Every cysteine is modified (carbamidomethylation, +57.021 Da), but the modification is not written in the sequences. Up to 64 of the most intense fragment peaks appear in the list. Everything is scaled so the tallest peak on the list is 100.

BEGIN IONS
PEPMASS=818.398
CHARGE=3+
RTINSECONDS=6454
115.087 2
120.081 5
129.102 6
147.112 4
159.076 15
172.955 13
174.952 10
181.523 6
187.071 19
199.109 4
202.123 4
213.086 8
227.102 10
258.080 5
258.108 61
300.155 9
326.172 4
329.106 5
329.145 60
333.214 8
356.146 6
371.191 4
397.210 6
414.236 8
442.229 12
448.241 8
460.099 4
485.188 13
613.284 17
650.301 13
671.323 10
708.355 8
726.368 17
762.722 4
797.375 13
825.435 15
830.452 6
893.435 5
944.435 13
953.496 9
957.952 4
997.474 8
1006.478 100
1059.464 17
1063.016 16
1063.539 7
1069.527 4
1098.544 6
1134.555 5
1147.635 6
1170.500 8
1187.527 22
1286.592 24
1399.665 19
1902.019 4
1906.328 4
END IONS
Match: DAAALPEEEKLVQDFFSDDSVK
Certainty: confident, 99%
Calculated monoisotopic mass: 2452.1646 Da; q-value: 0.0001; Protein: K(+) efflux antiporter 2 (KIW84_045189, A0A9D4XHX9); Observed mass: 2452.172 Da; Order not shown by the fragments: D1-A2, E9-K10, S17-D18, S20-V21
Explained peaks: 1006.478 y17(2+), 258.108 b3, 329.145 b4, 1286.592 y11, 1187.527 y10, 1399.665 y12, 187.071 b2, 726.368 PEEEKL internal, 613.284 PEEEK internal, 1059.464 y9, 1063.016 y18(2+), 159.076 a2, 944.435 y8, 485.188 PEEE internal, 650.301 y6, 797.375 b8, 442.229 b5, 227.102 PE internal, 333.214 y3, 448.241 y4, 997.474 y17-H2O(2+), 414.236 a5, 1170.500 y10-NH3, 1098.544 y19(2+), 129.102 y1-H2O, 356.146 PEE internal, 120.081 F immonium, 893.435 y15(2+), 147.112 y1, 957.952 y16(2+), 199.109 PE-CO internal

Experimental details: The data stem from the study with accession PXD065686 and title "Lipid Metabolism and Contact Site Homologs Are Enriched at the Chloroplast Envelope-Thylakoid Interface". This one is from Lathyrus oleraceus. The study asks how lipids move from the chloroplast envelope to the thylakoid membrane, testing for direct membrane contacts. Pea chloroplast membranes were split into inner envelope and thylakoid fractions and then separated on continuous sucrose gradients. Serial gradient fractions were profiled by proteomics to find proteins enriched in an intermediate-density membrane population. Conditions of this sample: material: chloroplast membrane fraction; extract: sucrose gradient membrane fraction, in-gel tryptic digest. Protease: trypsin. Which instrument? Orbitrap Eclipse.